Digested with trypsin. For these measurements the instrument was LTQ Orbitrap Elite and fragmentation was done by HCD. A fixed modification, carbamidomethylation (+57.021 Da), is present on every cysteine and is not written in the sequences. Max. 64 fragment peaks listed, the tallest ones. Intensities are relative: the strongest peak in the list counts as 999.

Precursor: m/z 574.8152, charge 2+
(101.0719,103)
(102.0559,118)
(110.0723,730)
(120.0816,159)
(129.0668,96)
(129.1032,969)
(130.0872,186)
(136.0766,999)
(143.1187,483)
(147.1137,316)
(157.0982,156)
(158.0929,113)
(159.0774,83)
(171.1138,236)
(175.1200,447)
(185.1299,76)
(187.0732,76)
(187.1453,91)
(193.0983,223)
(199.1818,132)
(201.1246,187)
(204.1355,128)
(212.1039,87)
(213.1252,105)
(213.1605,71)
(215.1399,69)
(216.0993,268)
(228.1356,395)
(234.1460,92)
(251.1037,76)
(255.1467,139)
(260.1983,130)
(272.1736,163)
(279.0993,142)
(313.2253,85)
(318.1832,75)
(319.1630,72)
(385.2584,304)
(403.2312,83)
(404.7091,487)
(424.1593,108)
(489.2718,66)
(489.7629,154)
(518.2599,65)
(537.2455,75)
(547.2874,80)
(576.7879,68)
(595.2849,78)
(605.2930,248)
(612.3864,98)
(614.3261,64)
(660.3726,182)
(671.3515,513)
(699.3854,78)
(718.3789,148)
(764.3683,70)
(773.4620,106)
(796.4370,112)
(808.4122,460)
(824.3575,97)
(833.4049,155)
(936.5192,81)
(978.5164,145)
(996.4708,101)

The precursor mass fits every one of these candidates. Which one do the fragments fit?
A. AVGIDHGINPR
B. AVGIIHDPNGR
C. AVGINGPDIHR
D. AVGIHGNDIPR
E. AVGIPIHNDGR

Option: D; peptide: AVGIHGNDIPR.

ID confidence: 99%
Annotated peaks:
imm H: 110.07
a2: 143.12
y1-17: 158.09
b2: 171.11
y1: 175.12
b3: 228.14
y2-17: 255.15
y2: 272.17
y3: 385.26
y7^2+: 404.71
internal-HGND: 424.16
y9^2+: 489.76
y5: 614.33
y6: 671.35
b8: 764.37
y7: 808.41
y9: 978.52